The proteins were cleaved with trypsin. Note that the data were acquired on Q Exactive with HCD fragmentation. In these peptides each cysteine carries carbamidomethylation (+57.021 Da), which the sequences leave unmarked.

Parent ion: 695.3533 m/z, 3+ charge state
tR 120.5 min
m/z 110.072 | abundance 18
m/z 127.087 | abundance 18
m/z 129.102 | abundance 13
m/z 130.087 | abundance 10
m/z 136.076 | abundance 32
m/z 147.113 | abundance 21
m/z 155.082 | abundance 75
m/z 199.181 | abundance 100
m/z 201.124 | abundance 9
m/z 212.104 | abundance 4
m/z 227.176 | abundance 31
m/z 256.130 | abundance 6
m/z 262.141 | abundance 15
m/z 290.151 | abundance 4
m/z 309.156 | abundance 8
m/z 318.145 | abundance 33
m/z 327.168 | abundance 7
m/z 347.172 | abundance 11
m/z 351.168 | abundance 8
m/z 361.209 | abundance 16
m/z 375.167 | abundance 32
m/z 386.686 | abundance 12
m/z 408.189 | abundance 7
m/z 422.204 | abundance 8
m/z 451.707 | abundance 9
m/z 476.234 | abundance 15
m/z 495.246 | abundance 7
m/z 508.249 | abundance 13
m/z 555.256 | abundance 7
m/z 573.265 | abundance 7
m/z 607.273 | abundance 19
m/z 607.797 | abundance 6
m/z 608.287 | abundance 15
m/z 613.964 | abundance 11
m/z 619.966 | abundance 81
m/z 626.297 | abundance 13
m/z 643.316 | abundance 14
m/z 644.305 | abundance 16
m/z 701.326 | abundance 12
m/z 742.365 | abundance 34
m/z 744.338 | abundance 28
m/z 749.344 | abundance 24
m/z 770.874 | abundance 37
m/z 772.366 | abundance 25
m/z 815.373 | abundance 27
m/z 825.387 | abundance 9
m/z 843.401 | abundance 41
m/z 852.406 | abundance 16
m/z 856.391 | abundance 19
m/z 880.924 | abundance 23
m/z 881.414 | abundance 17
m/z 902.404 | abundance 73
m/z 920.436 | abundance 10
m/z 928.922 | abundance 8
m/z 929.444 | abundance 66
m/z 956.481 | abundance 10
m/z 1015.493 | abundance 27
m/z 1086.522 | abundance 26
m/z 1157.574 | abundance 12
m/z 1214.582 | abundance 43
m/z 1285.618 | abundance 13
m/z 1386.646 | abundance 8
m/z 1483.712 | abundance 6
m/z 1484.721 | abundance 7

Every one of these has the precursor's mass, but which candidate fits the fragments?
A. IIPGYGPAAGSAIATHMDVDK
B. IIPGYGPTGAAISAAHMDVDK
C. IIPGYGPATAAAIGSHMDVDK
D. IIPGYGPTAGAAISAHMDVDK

The peptide is IIPGYGPTAGAAISAHMDVDK (D). Ion matches (b and y): 14 for A, 20 for B, 16 for C and 25 for D.

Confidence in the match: near certain, 99%
Matched peaks: 110.072 imm(H), 127.087 int. PG-CO, 129.102 y1-H2O+, 130.087 y1-NH3+, 136.076 imm(Y), 147.113 y1+, 155.082 int. PG, 199.181 a2+, 201.124 int. IS, 227.176 b2+, 256.130 int. GPT, 262.141 y2+, 318.145 int. PGY, 327.168 int. GPTA, 361.209 y3+, 375.167 int. PGYG, 408.189 y7++, 451.707 y8++, 476.234 y4+, 508.249 y9++, 573.265 int. PGYGPT, 607.273 y5+, 607.797 y12++, 619.966 y19+++, 643.316 y13++, 742.365 y15++, 744.338 y6+, 770.874 y16++, 815.373 y7+, 843.401 y17-H2O++, 852.406 y17++, 880.924 y18++, 902.404 y8+, 920.436 y19-H2O++, 929.444 y19++, 1015.493 y9+, 1086.522 y10+, 1157.574 y11+, 1214.582 y12+, 1285.618 y13+, 1483.712 y15+, 1484.721 y15+ iso1